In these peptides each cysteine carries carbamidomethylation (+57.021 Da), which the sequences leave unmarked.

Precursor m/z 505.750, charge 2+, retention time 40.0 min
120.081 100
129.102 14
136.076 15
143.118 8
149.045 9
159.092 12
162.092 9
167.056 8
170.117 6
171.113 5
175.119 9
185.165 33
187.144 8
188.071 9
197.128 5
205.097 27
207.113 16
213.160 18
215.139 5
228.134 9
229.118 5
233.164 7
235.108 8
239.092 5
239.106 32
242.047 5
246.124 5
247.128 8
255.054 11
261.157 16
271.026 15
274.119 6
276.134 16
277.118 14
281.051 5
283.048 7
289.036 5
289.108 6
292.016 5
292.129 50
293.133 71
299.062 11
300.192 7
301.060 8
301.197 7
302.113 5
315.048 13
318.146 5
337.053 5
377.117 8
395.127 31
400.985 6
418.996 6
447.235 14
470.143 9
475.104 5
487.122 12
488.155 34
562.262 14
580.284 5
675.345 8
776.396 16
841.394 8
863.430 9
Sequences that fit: {"FSTIDWNK": 0.95}
Modifications: none | Molecular formula: C47H67N11O14 | Intensity explained: 27% | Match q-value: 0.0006 | Taxon: Homo sapiens | Peptide ends: one end was not made by the enzyme | Residues the ladder does not order: N7-K8
Peak identities:
ion	m/z
imm F	120.081
y1-H2O	129.102
imm W	159.092
a2	207.113
b2	235.108
y2	261.157
b3-H2O	318.146
y3	447.235
y4	562.262
y5	675.345
y6	776.396
y7	863.430

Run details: The material is from Homo sapiens. Experimental condition: strain: SMS-CTR; material: rhabdomyosarcoma cell line; genotype: HRAS Q61K mutant; extract: multiplexed kinase inhibitor bead enrichment. The protease here was trypsin. Spectra were recorded on Q Exactive HF using HCD fragmentation.